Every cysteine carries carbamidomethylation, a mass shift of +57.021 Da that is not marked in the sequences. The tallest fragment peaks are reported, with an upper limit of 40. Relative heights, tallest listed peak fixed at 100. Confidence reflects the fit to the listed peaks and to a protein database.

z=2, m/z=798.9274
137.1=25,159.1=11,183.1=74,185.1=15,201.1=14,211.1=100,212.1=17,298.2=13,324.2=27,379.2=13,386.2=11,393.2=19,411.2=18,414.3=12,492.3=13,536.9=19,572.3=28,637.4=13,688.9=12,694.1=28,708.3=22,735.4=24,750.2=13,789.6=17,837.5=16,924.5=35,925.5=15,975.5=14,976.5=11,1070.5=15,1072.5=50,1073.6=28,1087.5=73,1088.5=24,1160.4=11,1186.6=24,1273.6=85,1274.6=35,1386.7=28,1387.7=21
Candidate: PLISVYSEK[+8.0142]GESSGK[+8.0142] (99%)
Theoretical neutral mass: 1595.8378 Da; Bond coverage: 10 of 14; Protein match: Large ribosomal subunit protein uL4 (RPL4, P36578); Measured neutral mass: 1595.840 Da
Annotated peaks: 137.1: y1-18; 183.1: a2; 211.1: b2; 212.1: y2; 324.2: b3; 386.2: y4; 393.2: b4-18; 411.2: b4; 492.3: b5-18; 572.3: y6; 637.4: y12^2; 694.1: y13^2; 708.3: y7; 837.5: y8; 924.5: y9; 925.5: y9+i; 1070.5: y10-17; 1087.5: y10; 1088.5: y10+i; 1186.6: y11; 1273.6: y12; 1274.6: y12+i; 1386.7: y13; 1387.7: y13+i

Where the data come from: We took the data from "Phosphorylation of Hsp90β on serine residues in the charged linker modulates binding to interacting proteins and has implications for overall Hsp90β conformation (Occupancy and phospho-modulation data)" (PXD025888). The origin of the sample is Homo sapiens. The mass spectrometer was Orbitrap Fusion. Fragment tolerance: 0.5 m/z.